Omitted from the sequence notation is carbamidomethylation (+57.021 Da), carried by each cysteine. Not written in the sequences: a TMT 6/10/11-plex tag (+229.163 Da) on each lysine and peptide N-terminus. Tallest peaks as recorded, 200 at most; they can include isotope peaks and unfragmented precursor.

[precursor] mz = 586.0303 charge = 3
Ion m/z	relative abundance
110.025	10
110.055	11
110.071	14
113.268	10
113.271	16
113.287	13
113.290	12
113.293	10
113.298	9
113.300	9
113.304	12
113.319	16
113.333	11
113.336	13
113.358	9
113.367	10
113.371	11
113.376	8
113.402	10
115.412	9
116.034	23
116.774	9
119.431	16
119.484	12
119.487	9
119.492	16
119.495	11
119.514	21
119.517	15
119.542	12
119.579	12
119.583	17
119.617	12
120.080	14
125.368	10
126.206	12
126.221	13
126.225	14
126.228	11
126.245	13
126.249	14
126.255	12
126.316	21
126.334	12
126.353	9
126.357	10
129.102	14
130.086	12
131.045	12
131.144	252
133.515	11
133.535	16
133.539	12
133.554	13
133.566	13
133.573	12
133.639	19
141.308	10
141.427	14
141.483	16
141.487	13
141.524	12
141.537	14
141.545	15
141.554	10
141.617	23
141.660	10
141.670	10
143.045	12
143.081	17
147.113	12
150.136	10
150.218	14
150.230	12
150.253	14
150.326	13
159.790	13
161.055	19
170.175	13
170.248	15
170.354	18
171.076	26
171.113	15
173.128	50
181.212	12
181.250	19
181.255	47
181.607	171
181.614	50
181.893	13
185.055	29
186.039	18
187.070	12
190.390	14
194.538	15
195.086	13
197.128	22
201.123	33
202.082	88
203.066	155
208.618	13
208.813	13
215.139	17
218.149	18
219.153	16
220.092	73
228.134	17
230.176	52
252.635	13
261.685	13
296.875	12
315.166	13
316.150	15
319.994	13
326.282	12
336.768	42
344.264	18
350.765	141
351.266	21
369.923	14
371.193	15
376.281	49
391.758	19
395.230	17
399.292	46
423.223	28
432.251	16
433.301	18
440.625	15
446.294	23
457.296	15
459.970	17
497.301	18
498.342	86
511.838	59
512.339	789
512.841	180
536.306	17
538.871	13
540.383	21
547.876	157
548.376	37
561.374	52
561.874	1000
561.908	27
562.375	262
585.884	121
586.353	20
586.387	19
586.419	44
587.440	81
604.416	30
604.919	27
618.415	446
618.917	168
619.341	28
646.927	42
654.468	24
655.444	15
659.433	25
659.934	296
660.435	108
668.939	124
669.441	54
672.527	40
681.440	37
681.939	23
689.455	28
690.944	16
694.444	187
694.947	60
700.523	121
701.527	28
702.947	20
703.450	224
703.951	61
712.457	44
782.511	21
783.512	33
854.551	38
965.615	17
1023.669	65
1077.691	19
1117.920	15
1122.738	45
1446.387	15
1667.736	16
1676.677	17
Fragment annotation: y2 at 220.092 | b2 at 700.523 | b2++ at 350.765 | b3++ at 399.292 | b5 at 1023.669 | b5++ at 512.339 | b6 at 1122.738 | b6++ at 561.874 | b7++ at 618.415 | b8++ at 668.939 | b9++ at 712.457 | y2-H2O at 202.082 | y2-NH3 at 203.066 | y3-H2O at 315.166 | y3-NH3 at 316.150 | b8-H2O++ at 659.934 | b9-H2O++ at 703.450 | a2 at 672.527 | reporter at 131.144 | b2++ 13C at 351.266 | b5++ 13C at 512.841 | b6++ 13C at 562.375 | b7++ 13C at 618.917 | b8-H2O++ 13C at 660.435 | b8++ 13C at 669.441 | b2 13C at 701.527 | b9-H2O++ 13C at 703.951
Candidate: KIPPEVLTSLNS (99%)
PTMs: only the fixed ones
Formula: C74[13C]8H140N16[15N]2O23
Precursor error: +8.1 ppm
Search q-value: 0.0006
Taxon: Escherichia coli
Observed mass: 1755.069 Da
Cleavage: one end was not made by the enzyme
Residues whose order the peaks leave open: K1-I2, P4-E5, N11-S12

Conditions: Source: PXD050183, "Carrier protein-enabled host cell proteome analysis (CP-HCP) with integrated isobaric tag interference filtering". Derived from Escherichia coli. Recorded for this sample: strain: DH5-alpha; material: cell lysate digest; medium: LB broth. Proteins were proteolysed with trypsin. The spectra come from Orbitrap Fusion, and fragmentation was by HCD.